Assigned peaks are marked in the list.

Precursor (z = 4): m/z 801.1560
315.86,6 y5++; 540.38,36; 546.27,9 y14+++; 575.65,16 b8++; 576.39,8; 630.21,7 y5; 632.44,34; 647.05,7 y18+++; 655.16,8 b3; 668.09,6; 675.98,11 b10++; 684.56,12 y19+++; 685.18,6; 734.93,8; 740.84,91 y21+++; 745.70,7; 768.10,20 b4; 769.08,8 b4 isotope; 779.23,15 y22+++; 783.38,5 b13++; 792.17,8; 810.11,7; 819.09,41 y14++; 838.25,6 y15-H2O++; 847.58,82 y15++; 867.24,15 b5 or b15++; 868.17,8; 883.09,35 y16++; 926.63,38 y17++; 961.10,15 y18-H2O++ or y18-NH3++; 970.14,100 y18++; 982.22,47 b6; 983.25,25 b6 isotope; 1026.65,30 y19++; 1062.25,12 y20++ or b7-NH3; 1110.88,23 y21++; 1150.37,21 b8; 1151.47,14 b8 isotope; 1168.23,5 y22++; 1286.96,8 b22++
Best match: (tmt)-YMMIVDPAISSAGPAGSYRPYDEGLRR
Confidence: 99%
Molecular formula: C138[13C]4H222N37[15N]O42S2; Error: -0.0 ppm; Explained intensity: 85%; Observed mass: 3200.595 Da

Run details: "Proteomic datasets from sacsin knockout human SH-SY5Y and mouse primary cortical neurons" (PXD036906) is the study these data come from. The sample material stems from Mus musculus. The proteins underwent trypsin digestion. Fragmentation: CID. Low-resolution MS/MS; allow 0.5 m/z on fragment masses.